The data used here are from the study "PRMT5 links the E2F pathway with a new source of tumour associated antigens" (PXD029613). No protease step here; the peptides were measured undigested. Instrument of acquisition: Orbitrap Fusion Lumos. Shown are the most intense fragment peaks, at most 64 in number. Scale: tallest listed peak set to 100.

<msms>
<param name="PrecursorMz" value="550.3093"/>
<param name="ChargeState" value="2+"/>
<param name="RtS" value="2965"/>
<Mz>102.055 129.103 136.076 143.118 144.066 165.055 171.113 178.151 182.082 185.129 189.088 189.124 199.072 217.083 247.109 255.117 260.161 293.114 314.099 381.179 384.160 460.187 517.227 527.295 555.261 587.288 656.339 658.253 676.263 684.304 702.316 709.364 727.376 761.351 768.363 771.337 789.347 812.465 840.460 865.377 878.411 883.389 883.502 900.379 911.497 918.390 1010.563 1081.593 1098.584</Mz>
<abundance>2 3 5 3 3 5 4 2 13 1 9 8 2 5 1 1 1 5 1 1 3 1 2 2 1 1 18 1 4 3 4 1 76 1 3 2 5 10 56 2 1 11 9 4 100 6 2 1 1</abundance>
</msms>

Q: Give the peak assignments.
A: 102.055 immonium E, 171.113 y2-H2O+, 185.129 int. AI, 189.124 y2+, 260.161 y3+, 527.295 b4+, 656.339 b5+, 709.364 b6-H2O+, 727.376 b6+, 812.465 a7+, 840.460 b7+, 883.502 a8+, 911.497 b8+, 1010.563 b9+

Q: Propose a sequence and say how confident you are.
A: REIQEAIAVA (99%)

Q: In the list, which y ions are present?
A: y2 and y3.

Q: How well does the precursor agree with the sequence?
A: The theoretical m/z is 550.3089, which gives an error of +0.7 ppm.

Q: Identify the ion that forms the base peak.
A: The peak at m/z 911.497 is b8+: the first 8 residues (REIQEAIA), charge 1+.

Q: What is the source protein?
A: Transcriptional regulator QRICH1 (QRICH1, Q2TAL8), residues 761 to 770.